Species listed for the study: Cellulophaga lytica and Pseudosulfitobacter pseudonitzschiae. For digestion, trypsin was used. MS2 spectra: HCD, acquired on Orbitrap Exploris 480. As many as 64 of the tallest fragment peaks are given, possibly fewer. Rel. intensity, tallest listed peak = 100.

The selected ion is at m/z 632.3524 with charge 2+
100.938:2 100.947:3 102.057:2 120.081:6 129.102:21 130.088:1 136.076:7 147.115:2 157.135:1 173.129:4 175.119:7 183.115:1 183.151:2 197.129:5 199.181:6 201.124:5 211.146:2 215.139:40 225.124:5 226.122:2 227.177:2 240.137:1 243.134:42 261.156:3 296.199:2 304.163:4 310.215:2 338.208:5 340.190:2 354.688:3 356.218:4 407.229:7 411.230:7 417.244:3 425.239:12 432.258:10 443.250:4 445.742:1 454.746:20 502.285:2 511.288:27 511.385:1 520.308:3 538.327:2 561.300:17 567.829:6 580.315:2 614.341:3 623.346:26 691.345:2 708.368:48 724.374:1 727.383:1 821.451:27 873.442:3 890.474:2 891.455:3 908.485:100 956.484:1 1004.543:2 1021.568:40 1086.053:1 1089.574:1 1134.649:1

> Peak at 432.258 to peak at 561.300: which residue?
The gap amounts to 129.042; the matching residue is glutamate (E) at residue mass 129.043.

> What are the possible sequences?
ELISLFEKER
How sure: 99%

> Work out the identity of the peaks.
102.057 -> a1; 120.081 -> imm. F; 173.129 -> internal IS-CO; 175.119 -> y1; 199.181 -> internal LI-CO; 201.124 -> internal IS; 215.139 -> a2; 225.124 -> b2-H2O; 227.177 -> internal LI; 243.134 -> b2; 304.163 -> y2; 338.208 -> b3-H2O; 354.688 -> y5++; 356.218 -> b3; 411.230 -> y6++; 425.239 -> b4-H2O; 432.258 -> y3; 443.250 -> b4; 445.742 -> y7-H2O++; 454.746 -> y7++; 502.285 -> y8-H2O++; 511.288 -> y8++; 538.327 -> b5-H2O; 561.300 -> y4; 567.829 -> y9++; 623.346 -> p-H2O++; 691.345 -> y5-NH3; 708.368 -> y5; 821.451 -> y6; 890.474 -> y7-H2O; 891.455 -> y7-NH3; 908.485 -> y7; 1004.543 -> y8-NH3; 1021.568 -> y8; 1089.574 -> b9; 1134.649 -> y9